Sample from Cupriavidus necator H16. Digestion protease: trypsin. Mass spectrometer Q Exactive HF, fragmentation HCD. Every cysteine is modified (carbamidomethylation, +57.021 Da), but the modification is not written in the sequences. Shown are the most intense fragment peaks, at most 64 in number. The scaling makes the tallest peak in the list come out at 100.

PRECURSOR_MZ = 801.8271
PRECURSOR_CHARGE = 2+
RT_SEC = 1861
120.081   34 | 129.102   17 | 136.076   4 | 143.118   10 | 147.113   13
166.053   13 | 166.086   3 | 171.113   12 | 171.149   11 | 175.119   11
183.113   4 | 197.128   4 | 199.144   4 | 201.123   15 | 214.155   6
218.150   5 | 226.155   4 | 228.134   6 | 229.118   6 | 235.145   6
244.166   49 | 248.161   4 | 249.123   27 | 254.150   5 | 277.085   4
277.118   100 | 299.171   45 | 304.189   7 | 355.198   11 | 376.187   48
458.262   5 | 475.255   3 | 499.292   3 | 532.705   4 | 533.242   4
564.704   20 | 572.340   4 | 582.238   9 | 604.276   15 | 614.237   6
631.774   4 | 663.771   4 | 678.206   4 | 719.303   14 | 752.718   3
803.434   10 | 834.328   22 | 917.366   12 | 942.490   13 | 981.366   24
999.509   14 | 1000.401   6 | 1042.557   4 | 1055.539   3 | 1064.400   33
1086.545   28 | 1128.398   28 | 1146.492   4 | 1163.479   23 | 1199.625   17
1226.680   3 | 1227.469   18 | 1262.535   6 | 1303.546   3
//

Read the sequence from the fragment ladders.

With a charge of 2+, the precursor at m/z 801.8271 amounts to 1601.640 Da as a neutral molecule.

The y series is read from the C-terminus and starts from water plus a proton (19.018):
y1 147.113: +128.095 = K
y2 244.166: +97.053 = P
y4 533.242: +289.076 = tentatively C(+57.02) + E, order unknown
y5 604.276: +71.034 = A
y6 719.303: +115.027 = D
y7 834.328: +115.025 = D
y8 981.366: +147.038 = M(+15.99)
y9 1128.398: +147.032 = M(+15.99)
y10 1227.469: +99.071 = V
What remains between the final y ion and the whole peptide (MH+)? 375.18 = an unread stretch

From a start of one proton (1.007), the b ions read from the N-terminal end:
b2 277.118: +276.111 = tentatively E + F, order unknown
b3 376.187: +99.069 = V
b4 475.255: +99.068 = V

The steps fix [276.111 Da]VVM(ox)M(ox)DDA[289.076 Da]PK, where a mass stands for residues that they leave open.

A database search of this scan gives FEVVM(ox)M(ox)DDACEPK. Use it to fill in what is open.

FE weighs 276.111, for the gap of 276.111.
C(cam)E weighs 289.073, for the gap of 289.076.
Peptide mass: 1601.641 Da (calculated).

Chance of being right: 0.99
What each peak is: y1 147.11 | y2 244.17 | y4 533.24 | y5 604.28 | y6 719.30 | y7 834.33 | y8 981.37 | y9 1128.40 | y9(2+) 564.70 | y10 1227.47 | y10(2+) 614.24 | y11(2+) 663.77 | b2 277.12 | b3 376.19 | b4 475.26 | y1-18 129.10 | y2-18 226.16 | y3-18 355.20 | y8-64 917.37 | y9-64 1064.40 | y9-64(2+) 532.71 | y10-64(2+) 582.24 | y11-64 1262.54 | y11-64(2+) 631.77 | a2 249.12 | int VV-28 171.15 | int VV 199.14 | int EV-28 201.12 | int EV 229.12 | Imm-F 120.08